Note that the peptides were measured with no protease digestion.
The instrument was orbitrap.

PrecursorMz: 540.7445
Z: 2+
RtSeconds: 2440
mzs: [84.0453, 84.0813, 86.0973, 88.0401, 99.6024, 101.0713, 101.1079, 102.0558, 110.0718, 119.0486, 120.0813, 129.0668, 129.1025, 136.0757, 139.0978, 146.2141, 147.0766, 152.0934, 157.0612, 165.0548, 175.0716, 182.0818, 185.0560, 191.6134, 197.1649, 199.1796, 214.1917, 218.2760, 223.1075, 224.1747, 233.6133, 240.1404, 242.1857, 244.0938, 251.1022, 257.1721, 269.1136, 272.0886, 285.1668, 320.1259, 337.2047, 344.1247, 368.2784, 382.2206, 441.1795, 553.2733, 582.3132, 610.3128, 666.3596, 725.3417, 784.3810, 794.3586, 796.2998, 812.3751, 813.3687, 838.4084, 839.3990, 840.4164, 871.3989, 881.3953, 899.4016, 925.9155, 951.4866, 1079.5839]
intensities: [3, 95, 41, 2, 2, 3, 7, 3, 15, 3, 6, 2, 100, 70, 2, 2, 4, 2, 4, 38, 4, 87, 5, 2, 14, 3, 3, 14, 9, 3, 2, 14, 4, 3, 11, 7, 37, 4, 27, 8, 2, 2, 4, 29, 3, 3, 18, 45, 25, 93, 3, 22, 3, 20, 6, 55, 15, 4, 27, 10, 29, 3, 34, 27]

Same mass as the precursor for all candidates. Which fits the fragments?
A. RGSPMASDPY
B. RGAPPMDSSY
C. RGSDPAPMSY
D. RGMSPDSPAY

Candidate B.

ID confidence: confident
Explained peaks:
* 182.0818 = y1
* 269.1136 = y2
* 285.1668 = b3
* 382.2206 = b4
* 240.1404 = b5++
* 610.3128 = b6
* 725.3417 = b7
* 812.3751 = b8
* 899.4016 = b9
* 251.1022 = y2-H2O
* 794.3586 = b8-H2O
* 881.3953 = b9-H2O
* 257.1721 = a3
* 784.3810 = a8
* 101.0713 = internal GA-CO
* 129.0668 = internal GA
* 147.0766 = internal SS-CO
* 157.0612 = internal SS-H2O
* 175.0716 = internal SS
* 441.1795 = internal PPMD
* 88.0401 = immonium D
* 136.0757 = immonium Y
Probable second peptide in the scan: KIGDLQRSY (2+, m/z 540.30): b2 242.1857, y4 553.2733, y5 666.3596, y7 838.4084, y8 951.4866